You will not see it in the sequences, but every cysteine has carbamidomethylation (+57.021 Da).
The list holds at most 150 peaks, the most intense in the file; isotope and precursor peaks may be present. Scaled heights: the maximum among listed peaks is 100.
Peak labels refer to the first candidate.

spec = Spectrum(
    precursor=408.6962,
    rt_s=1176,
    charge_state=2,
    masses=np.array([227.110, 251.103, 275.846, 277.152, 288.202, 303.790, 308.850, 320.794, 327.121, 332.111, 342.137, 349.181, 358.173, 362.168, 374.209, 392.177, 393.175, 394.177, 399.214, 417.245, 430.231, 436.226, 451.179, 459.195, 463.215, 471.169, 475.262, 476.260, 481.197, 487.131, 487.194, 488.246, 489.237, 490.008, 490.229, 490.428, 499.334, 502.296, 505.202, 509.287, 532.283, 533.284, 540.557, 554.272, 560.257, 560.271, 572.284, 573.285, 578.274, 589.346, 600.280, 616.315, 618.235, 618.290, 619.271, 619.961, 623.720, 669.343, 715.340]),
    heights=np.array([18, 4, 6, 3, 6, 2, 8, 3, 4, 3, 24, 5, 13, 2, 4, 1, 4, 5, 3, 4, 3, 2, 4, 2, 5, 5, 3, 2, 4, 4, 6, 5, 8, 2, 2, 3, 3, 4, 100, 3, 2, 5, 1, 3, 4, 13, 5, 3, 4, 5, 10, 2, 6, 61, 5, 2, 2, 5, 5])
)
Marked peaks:
ion	m/z
y4	505.202
y5	618.290
y3	342.137
y2	227.110
y6^2	358.173
int PLYDA	560.271
y5-18	600.280
y4-18	487.194
int LYDA	463.215
y6	715.340
int PLY	374.209
int LY	277.152
b4	475.262
int LYD	392.177
Best hit: TPLYDAH
How sure: 98%
Close rivals: none close
Modifications: none
Calculated monoisotopic mass: 815.3814 Da
Error: -4.3 ppm
Share of listed intensity explained: 60%
Backbone bonds with an ion: 5 of 6
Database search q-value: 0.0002
From protein: aminomethyltransferase (gcvT, A0A0H3CD57)
Protein positions: 14-20
Protein's organism: Caulobacter vibrioides
Measured neutral mass: 815.378 Da
Termini: one end was not made by the enzyme

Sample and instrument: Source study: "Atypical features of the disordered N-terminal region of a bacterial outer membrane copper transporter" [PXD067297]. The sample was sourced from Caulobacter vibrioides NA1000. The sample: strain: NA1000; medium: PYE. Proteins were proteolysed with trypsin. Tandem mass spectra were obtained on timsTOF Pro.